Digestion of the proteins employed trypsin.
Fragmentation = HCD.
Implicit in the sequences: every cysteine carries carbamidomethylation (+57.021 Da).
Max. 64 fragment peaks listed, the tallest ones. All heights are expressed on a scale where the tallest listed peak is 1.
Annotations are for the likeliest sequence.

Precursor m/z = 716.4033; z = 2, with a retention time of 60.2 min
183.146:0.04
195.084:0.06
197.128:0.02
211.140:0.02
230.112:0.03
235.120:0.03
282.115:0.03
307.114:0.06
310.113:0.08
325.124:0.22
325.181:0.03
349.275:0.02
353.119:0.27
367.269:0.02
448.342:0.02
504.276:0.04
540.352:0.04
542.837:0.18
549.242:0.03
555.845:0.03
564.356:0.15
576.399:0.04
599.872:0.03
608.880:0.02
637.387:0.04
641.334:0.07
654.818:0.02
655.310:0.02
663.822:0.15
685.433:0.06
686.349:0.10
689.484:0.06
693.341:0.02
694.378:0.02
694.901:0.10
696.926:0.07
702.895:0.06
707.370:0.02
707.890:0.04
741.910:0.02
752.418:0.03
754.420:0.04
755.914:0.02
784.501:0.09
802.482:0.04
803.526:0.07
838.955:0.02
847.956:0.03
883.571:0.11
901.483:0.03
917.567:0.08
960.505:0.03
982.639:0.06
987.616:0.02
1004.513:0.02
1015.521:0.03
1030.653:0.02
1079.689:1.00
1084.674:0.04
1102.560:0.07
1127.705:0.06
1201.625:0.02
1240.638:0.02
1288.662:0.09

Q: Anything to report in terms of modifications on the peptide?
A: Yes, the following: carbamylation on the N-terminus.

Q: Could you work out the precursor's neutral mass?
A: Neutral mass = 2 × (m/z − 1.00728) = 1430.792 Da.

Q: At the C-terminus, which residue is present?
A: Arginine (R)

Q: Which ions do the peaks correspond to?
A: 685.433 y6, 784.501 y7 +V, 883.571 y8 +V, 982.639 y9 +V, 1079.689 y10 +P, 540.352 y10(2+), 608.880 y11(2+) +H, 637.387 y12(2+) +G, 353.119 b3 +(carb)-DGH, 549.242 b5 +PV, 325.124 a3, 707.890 prec-17(2+), 197.128 internal-PV, 235.120 internal-HP

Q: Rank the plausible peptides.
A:
#1 (carb)-DGHPVVVNILIGR [secure]

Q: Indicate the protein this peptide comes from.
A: 2-hydroxyacyl-CoA lyase 2 (ILVBL, A1L0T0), residues 610 to 622.

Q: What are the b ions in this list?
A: b3 and b5.

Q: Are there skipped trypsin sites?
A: It has none.

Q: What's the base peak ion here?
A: m/z: 1079.689 | Ion: y10 | Description: the last 10 residues (PVVVNILIGR), charge 1+